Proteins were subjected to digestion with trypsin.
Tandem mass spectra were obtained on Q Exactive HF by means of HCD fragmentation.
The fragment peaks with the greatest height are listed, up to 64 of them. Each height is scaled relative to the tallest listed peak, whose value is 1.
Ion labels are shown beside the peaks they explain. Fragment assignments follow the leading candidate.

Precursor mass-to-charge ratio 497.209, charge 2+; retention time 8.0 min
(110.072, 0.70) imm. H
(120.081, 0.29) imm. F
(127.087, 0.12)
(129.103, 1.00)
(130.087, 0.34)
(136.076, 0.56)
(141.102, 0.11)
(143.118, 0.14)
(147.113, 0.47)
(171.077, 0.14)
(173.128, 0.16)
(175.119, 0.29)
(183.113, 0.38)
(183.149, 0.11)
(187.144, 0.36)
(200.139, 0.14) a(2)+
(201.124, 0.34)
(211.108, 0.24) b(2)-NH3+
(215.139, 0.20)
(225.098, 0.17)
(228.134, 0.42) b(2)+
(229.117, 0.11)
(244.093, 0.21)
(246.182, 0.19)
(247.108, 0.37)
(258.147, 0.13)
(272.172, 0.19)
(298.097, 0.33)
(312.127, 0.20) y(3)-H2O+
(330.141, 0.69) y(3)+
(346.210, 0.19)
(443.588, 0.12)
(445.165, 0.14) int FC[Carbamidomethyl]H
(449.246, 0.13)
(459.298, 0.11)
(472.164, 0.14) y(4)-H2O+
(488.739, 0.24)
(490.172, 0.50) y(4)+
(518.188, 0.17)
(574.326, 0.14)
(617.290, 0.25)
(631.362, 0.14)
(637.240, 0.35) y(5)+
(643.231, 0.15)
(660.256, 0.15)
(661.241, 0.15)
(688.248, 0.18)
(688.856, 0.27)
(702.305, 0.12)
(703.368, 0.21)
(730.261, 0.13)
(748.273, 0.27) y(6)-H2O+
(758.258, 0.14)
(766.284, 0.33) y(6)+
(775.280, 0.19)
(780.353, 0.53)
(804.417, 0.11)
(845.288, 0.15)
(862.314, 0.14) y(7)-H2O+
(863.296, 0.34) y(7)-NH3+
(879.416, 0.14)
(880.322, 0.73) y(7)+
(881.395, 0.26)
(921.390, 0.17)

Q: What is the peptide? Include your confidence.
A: INEFC[Carbamidomethyl]HSS - confident, 99%